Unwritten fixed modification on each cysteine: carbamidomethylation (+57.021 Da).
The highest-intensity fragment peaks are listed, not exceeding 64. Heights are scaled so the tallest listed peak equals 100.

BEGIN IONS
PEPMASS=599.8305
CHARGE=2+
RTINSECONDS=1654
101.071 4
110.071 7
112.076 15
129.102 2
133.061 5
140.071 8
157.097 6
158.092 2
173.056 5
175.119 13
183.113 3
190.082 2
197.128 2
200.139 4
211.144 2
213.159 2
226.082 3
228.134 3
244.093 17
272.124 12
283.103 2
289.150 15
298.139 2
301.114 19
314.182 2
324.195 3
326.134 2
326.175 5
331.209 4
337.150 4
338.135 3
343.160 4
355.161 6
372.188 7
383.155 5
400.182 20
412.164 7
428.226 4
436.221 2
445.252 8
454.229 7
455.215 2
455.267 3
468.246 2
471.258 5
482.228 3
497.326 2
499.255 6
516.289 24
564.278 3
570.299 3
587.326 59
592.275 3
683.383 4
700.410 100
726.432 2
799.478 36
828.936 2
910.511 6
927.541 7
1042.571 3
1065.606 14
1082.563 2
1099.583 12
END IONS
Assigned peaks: {"175.12": "y(1) +R", "331.21": "y(3) +GV", "445.25": "y(4) +N", "516.29": "y(5) +A", "587.33": "y(6) +A", "700.41": "y(7) +L", "799.48": "y(8) +V", "927.54": "y(9) +Q", "1042.57": "y(10) +D", "1099.58": "y(11) +G", "157.10": "b(2) +VG", "272.12": "b(3) +D", "400.18": "b(4) +Q", "499.26": "b(5) +V", "158.09": "y(1)-NH3", "314.18": "y(3)-NH3", "428.23": "y(4)-NH3", "570.30": "y(6)-NH3", "910.51": "y(9)-NH3", "1082.56": "y(11)-NH3", "383.16": "b(4)-NH3", "482.23": "b(5)-NH3", "129.10": "a(2)", "372.19": "a(4)", "471.26": "a(5)", "173.06": "int. GD", "200.14": "int. QV-CO", "213.16": "int. VL", "228.13": "int. QV", "244.09": "int. DQ", "301.11": "int. GDQ", "343.16": "int. DQV", "101.07": "imm. Q"}
Possible peptides:
- VGDQVLAANGVR - high
Modifications: none; Chemical formula: C50H87N17O17; Monoisotopic mass: 1197.6466 Da; Precursor mass error: -0.1 ppm; Share of listed intensity explained: 74%; Observed mass: 1197.646 Da; Stretches of unproven order: G10-V11

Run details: Sample conditions: run type: standard. For these spectra the fragmentation method was HCD. Origin: chemical peptide synthesis.